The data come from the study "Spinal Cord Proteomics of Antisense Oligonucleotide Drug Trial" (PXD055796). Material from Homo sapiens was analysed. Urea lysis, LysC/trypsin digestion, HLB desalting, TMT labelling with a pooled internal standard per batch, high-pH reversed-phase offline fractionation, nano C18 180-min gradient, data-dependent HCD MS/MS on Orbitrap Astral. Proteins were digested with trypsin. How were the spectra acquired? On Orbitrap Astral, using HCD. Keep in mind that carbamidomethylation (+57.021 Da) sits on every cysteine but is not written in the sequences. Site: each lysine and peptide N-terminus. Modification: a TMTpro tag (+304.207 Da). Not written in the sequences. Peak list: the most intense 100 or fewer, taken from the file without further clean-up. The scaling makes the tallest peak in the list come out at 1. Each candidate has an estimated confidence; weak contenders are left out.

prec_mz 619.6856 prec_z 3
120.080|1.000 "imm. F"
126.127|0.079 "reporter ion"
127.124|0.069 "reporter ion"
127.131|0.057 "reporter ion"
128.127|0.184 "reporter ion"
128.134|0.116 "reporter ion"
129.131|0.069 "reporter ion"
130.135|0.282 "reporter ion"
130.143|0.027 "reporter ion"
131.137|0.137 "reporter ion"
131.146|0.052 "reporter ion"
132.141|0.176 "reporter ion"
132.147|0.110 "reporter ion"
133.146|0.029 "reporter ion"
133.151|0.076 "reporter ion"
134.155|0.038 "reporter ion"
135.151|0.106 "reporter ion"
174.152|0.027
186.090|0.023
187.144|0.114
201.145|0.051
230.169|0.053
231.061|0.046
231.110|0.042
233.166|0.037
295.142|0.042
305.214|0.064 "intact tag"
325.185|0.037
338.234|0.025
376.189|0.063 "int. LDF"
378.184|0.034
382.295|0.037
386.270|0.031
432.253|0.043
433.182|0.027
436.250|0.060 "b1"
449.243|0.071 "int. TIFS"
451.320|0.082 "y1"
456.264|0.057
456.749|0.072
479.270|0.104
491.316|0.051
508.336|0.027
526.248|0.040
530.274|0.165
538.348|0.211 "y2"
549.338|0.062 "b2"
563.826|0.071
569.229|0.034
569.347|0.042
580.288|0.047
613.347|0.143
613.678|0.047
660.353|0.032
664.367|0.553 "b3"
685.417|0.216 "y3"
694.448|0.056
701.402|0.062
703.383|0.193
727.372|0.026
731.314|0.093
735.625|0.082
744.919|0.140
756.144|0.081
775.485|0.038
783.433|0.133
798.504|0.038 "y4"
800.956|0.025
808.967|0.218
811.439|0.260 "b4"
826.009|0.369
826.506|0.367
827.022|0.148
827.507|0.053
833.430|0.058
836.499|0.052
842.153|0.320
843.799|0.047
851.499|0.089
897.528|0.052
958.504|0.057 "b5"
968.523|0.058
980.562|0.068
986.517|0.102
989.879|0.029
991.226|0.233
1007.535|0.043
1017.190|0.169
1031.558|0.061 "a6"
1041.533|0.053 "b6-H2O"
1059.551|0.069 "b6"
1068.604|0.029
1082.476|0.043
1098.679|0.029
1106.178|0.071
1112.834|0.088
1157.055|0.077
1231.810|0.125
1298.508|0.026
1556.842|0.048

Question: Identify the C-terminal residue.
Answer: It is lysine (K).

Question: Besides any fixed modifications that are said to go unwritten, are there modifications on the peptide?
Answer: No.

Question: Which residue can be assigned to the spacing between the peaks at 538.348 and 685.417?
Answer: The peaks are 147.069 apart, matching phenylalanine (F) with residue mass 147.068.

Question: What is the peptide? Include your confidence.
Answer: {"MLDFFTIFSK": "firm, 99%"}

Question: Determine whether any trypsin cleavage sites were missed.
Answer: None present.

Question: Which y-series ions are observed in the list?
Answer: y1, y2, y3 and y4.

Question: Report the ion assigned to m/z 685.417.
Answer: Ion y3 is the peak at m/z 685.417: the last 3 residues (FSK), charge 1+.

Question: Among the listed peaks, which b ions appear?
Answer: b1, b2, b3, b4, b5 and b6.